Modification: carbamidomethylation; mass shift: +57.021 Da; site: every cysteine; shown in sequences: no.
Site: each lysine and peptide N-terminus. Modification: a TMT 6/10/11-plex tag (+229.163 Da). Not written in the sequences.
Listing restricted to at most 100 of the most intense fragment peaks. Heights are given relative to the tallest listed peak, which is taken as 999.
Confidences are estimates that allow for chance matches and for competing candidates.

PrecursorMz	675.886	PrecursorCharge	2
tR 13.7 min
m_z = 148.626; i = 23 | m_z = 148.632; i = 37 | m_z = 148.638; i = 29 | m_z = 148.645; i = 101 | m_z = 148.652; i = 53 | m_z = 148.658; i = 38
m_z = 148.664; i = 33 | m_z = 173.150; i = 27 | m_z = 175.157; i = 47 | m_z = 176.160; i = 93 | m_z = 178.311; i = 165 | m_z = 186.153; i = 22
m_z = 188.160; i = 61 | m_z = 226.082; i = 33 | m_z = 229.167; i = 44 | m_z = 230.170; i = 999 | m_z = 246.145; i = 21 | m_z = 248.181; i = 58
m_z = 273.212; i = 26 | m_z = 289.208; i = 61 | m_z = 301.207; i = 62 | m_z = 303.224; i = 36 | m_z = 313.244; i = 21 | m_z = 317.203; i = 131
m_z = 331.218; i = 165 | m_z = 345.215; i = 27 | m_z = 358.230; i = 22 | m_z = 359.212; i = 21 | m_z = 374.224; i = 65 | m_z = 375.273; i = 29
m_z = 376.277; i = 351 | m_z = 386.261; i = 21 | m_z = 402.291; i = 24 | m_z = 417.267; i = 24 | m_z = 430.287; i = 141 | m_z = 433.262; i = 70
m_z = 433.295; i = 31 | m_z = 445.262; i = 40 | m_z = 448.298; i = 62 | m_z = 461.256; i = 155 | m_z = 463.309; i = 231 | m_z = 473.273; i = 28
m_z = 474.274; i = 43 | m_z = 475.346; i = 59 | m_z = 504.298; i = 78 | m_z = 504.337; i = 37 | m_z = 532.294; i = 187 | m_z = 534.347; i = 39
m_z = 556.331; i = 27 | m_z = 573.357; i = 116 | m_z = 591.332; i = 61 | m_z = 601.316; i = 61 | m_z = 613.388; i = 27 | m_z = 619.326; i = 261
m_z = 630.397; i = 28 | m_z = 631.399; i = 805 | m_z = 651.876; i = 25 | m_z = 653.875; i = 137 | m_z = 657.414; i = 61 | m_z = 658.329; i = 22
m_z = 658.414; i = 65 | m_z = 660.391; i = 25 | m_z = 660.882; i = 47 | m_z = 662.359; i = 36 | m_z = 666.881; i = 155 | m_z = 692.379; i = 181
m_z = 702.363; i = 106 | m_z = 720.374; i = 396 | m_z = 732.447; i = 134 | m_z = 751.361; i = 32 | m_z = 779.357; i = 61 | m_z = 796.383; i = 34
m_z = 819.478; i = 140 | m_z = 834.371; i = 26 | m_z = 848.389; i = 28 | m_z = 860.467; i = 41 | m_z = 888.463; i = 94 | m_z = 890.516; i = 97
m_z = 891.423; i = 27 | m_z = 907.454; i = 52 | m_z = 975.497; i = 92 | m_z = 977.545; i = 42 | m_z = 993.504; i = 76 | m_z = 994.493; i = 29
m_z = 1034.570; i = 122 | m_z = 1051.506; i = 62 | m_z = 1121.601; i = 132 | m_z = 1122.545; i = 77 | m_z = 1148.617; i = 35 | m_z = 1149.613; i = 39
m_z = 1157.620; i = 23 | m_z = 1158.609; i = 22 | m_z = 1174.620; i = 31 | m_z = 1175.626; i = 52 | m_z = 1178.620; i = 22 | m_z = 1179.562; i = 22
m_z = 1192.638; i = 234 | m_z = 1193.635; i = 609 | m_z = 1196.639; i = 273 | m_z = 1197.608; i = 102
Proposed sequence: SGSASTPASK (confident)
Elemental formula: C51[13C]8H101N13[15N]2O20 | Theoretical neutral mass: 1349.7556 Da
Peak annotations: 376.277 [y1] | 463.309 [y2] | 534.347 [y3] | 631.399 [y4] | 732.447 [y5] | 819.478 [y6] | 890.516 [y7] | 977.545 [y8] | 1034.570 [y9] | 317.203 [b1] | 374.224 [b2] | 461.256 [b3] | 532.294 [b4] | 619.326 [b5] | 720.374 [b6] | 888.463 [b8] | 975.497 [b9] | 613.388 [y4-H2O] | 601.316 [b5-H2O] | 702.363 [b6-H2O] | 289.208 [a1] | 433.262 [a3] | 504.298 [a4] | 591.332 [a5] | 692.379 [a6] | 860.467 [a8] | 666.881 [p-H2O^2] | 230.170 [tag ion]

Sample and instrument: The sample comes from Arabidopsis thaliana. Recorded for this sample: strain: Col-4; material: seedlings; genotype: wild type; medium: half-strength Murashige and Skoog, 1% sucrose, agar; fraction: 5. Cleavage enzyme: trypsin. The peptide ions were fragmented by HCD; the mass spectrometer was Orbitrap Fusion Lumos.